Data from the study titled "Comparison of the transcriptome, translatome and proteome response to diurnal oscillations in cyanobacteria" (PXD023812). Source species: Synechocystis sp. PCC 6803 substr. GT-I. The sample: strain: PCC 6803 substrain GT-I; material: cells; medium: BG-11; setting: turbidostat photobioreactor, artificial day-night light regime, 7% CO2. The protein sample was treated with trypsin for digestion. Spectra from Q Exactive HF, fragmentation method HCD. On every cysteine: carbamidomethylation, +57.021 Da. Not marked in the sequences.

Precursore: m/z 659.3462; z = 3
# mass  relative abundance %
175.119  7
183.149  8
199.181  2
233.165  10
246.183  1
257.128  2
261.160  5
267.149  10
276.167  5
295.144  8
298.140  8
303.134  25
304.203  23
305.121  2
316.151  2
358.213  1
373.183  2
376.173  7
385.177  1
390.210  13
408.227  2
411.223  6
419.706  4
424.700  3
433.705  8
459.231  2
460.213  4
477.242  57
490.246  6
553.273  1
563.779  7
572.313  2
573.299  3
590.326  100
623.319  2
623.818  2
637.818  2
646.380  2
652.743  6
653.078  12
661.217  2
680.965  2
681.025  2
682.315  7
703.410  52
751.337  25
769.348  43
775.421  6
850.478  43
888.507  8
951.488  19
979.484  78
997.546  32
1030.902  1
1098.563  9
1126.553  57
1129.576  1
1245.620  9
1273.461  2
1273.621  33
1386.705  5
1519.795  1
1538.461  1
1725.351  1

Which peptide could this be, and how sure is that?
{"(pyro)-QGLRDESPIFFILSNTR": "very strong, 99%"}

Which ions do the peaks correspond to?
175.12 (y(1)), 233.17 (IF-CO internal), 261.16 (IF internal), 267.15 (FF-CO internal), 276.17 (y(2)), 295.14 (FF internal), 358.21 (PIF internal), 373.18 (y(3)-NH3), 376.17 (b(7)-H2O(2+)), 385.18 (b(7)(2+)), 390.21 (y(3)), 408.23 (IFF internal), 424.70 (b(8)-H2O(2+)), 433.71 (b(8)(2+)), 459.23 (y(4)-H2O), 460.21 (y(4)-NH3), 477.24 (y(4)), 490.25 (b(9)(2+)), 553.27 (b(5)), 563.78 (b(10)(2+)), 572.31 (y(5)-H2O), 573.30 (y(5)-NH3), 590.33 (y(5)), 682.32 (b(6)), 703.41 (y(6)), 751.34 (b(7)-H2O), 769.35 (b(7)), 850.48 (y(7)), 951.49 (a(9)), 979.48 (b(9)), 997.55 (y(8)), 1098.56 (a(10)), 1126.55 (b(10)), 1245.62 (a(11)), 1273.62 (b(11)), 1386.71 (b(12))

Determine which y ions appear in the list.
y1, y2, y3, y4, y5, y6, y7 and y8.

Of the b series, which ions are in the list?
b5, b6, b7, b8, b9, b10, b11 and b12.

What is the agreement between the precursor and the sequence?
The error is +0.2 ppm, given a calculated m/z of 659.3461.